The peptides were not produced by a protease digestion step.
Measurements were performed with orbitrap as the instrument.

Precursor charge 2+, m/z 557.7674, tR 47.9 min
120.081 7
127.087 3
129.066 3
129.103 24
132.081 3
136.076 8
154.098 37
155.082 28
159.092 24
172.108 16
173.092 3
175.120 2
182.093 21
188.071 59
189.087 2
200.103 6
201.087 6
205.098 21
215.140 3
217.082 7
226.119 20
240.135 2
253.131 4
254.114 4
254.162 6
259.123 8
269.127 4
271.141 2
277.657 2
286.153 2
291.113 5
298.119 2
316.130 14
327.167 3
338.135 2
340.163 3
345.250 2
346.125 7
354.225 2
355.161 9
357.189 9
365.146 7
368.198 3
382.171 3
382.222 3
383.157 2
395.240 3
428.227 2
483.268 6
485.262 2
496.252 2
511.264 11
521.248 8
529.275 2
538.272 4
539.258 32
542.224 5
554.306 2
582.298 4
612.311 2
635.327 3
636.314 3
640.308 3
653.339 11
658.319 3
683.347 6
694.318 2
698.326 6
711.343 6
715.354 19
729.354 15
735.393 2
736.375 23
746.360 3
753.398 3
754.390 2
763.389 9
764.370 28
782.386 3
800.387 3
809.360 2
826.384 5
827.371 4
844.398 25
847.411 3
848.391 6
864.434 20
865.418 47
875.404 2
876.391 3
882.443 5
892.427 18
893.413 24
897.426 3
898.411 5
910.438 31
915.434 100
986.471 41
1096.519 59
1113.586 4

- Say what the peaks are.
  imm. W 159.092
a2 172.108
internal-AE-CO 173.092
b2-H2O 182.093
b2 200.103
internal-AE 201.087
y1 205.098
internal-PQ 226.119
b3-H2O 253.131
b3-NH3 254.114
internal-RP 254.162
b3 271.141
internal-ER 286.153
y2-H2O 316.130
internal-PQE 355.161
internal-AER 357.189
b4-H2O 382.171
internal-RPQ 382.222
b4-NH3 383.157
internal-AAER 428.227
internal-ERPQ 511.264
b5-H2O 538.272
b5-NH3 539.258
y4-NH3 542.224
b6-H2O 635.327
b6-NH3 636.314
b6 653.339
y5-NH3 698.326
y5 715.354
b7-H2O 763.389
b7-NH3 764.370
y6-H2O 826.384
y6-NH3 827.371
y6 844.398
a8 882.443
b8-H2O 892.427
b8-NH3 893.413
y7-H2O 897.426
y7-NH3 898.411
b8 910.438
y7 915.434
y8 986.471

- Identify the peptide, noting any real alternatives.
  QAAERPQEW (99%)

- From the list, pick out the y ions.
  y1, y5, y6, y7 and y8.

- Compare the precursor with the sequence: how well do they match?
  Computed m/z 557.7674, giving -0.1 ppm error.

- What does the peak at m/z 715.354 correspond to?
  m/z 715.354 corresponds to y5, i.e. the last 5 residues (RPQEW), charge 1+.

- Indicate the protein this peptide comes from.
  NF-kappa-B inhibitor alpha (NFKBIA, P25963), residues 3 to 11.